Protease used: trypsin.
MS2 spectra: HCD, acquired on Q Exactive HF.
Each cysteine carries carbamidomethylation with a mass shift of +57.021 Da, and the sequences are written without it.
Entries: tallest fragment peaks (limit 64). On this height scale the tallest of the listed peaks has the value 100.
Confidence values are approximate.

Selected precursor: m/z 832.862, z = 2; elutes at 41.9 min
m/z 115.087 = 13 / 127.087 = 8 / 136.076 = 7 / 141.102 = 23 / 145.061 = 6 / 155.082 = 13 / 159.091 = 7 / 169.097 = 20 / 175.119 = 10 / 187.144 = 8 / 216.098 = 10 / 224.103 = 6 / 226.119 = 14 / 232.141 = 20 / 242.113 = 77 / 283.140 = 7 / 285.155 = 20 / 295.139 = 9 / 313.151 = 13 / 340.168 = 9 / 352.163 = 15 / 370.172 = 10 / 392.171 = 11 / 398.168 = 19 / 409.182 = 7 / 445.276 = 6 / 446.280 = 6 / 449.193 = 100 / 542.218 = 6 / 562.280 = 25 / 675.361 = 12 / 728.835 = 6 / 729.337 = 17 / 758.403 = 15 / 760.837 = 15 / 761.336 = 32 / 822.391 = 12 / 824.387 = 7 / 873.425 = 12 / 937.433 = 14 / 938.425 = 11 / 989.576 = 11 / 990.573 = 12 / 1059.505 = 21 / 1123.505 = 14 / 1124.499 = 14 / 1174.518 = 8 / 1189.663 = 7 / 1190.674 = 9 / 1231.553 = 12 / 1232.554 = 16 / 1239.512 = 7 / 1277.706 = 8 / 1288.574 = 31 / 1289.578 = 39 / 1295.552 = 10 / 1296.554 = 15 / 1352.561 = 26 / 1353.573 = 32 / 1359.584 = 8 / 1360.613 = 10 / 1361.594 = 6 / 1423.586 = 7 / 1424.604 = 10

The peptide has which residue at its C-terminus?
Arginine [R].

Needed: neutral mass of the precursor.
M = (m/z − 1.00728) × 2 = 1663.709 Da.

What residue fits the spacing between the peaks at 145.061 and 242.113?
They sit 97.052 apart, and that matches proline (P) (residue mass 97.053).

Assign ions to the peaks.
| m/z | ion |
|---|---|
| 175.119 | y1 |
| 232.141 | y2 |
| 392.171 | y3 |
| 449.193 | y4 |
| 562.280 | y5 |
| 675.361 | y6 |
| 822.391 | y7 |
| 937.433 | y8 |
| 1123.505 | y9 |
| 1295.552 | y11 |
| 1352.561 | y12 |
| 760.837 | y14^2+ |
| 145.061 | b2 |
| 242.113 | b3 |
| 313.151 | b4 |
| 370.172 | b5 |
| 542.218 | b7 |
| 758.403 | y7-CH4SO |
| 873.425 | y8-CH4SO |
| 1059.505 | y9-CH4SO |
| 1231.553 | y11-CH4SO |
| 1288.574 | y12-CH4SO |
| 728.835 | y14-CH4SO^2+ |
| 224.103 | b3-H2O |
| 295.139 | b4-H2O |
| 352.163 | b5-H2O |
| 409.182 | b6-H2O |
| 285.155 | a4 |
| 127.087 | int(GP-CO) |
| 141.102 | int(PA-CO) |
| 155.082 | int(GP) |
| 169.097 | int(PA) |
| 226.119 | int(GPA) |
| 283.140 | int(GPAG) |
| 398.168 | int(PAGGD) |
| 159.091 | imm. W |
| 1124.499 | y9 13C |
| 1232.554 | y11-CH4SO 13C |
| 1289.578 | y12-CH4SO 13C |
| 1296.554 | y11 13C |
| 1353.573 | y12 13C |

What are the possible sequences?
SGPAGGDWDM[+15.9949]LIGCGR 0.99

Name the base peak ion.
m/z 449.193 is due to y4, that is, the last 4 residues (GCGR), charge 1+.

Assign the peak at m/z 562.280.
m/z 562.280 is y5: the last 5 residues (IGCGR), charge 1+.